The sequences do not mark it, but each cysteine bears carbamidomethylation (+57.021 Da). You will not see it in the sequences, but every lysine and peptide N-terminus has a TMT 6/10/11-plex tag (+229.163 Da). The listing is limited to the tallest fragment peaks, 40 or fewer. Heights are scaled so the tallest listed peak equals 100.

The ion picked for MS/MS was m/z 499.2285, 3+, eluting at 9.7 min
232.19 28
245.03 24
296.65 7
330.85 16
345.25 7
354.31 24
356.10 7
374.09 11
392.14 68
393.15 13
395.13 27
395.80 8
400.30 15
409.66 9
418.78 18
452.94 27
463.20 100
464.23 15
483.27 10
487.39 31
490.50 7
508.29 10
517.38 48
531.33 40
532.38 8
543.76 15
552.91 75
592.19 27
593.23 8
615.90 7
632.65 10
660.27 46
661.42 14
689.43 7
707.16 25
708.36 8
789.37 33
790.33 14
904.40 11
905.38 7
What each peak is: y2 or y4²⁺ at 232.19; y5²⁺ at 296.65; b4²⁺ at 330.85; y6-H2O²⁺ at 345.25; y6²⁺ at 354.31; y3-H2O at 374.09; y3 at 392.14; y3 isotope at 393.15; b5²⁺ at 395.13; b2 at 400.30; y7-H2O²⁺ at 409.66; y7²⁺ at 418.78; b6²⁺ at 452.94; y4 at 463.20; y4 isotope at 464.23; y8²⁺ at 483.27; b7-H2O²⁺ at 508.29; b7²⁺ at 517.38; b3 at 531.33; b3 isotope at 532.38; b8-H2O²⁺ at 543.76; b8²⁺ at 552.91; y5 at 592.19; y5 isotope at 593.23; b9²⁺ at 632.65; b4 at 660.27; y6 at 707.16; y6 isotope at 708.36; b5 at 789.37; b5 isotope at 790.33; b6 at 904.40; b6 isotope at 905.38
Peptide candidates: {"GIMEEDEACGR": "99%"}
Modified residues: only the fixed ones
Chemical formula: C56[13C]4H99N16[15N]O23S2
Theoretical neutral mass: 1494.6646 Da
Precursor mass error: -0.6 ppm
Explained intensity: 88%
From protein: Junction plakoglobin (JUP, P14923)
Residues: 41-51
Precursor neutral mass: 1494.664 Da
Order not shown by the fragments: G1-I2, G10-R11

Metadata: Species sampled: Homo sapiens. Sample details: material: cells (streptavidin-enriched proximity-labeled proteins); genotype: doxycycline-inducible AT1R-APEX overexpression; extract: biotin-streptavidin enrichment; method: TMT multiplexed labeling, Orbitrap. Proteolytic enzyme: trypsin. Ions fragmented via CID. Fragment m/z values are accurate only to about 0.5.